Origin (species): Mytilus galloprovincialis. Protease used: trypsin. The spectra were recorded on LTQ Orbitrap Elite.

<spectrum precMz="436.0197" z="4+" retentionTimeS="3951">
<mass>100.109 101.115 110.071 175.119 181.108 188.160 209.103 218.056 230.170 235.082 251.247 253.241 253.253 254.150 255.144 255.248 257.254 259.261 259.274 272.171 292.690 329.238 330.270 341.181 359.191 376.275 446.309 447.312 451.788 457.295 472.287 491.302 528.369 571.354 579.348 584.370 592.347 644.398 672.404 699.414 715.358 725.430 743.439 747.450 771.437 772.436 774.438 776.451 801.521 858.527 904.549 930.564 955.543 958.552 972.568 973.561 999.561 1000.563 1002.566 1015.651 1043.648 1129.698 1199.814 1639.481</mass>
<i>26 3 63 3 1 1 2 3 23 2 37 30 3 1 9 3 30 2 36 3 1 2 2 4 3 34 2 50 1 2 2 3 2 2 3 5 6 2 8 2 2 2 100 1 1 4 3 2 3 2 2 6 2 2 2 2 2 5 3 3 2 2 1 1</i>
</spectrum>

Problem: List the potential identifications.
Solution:
#1 (tmt)-VK(tmt)DELNHAK(tmt) [0.99]

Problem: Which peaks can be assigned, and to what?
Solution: 110.071 (imm H); 230.170 (whole tag); 292.690 (y3++); 329.238 (b1); 376.275 (y1); 447.312 (y2); 579.348 (b6++); 584.370 (y3); 801.521 (b3); 930.564 (b4); 1015.651 (a5); 1043.648 (b5)

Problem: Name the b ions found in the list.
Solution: b1, b3, b4, b5 and b6.

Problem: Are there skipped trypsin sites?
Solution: Yes, 1: after K2.

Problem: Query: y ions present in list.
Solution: y1, y2 and y3.

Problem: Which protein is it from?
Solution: Cilia- and flagella-associated protein 53 (MGAL_10B045798, A0A8B6BL13), residues 330 to 338; number of other genes with the same peptide: 1.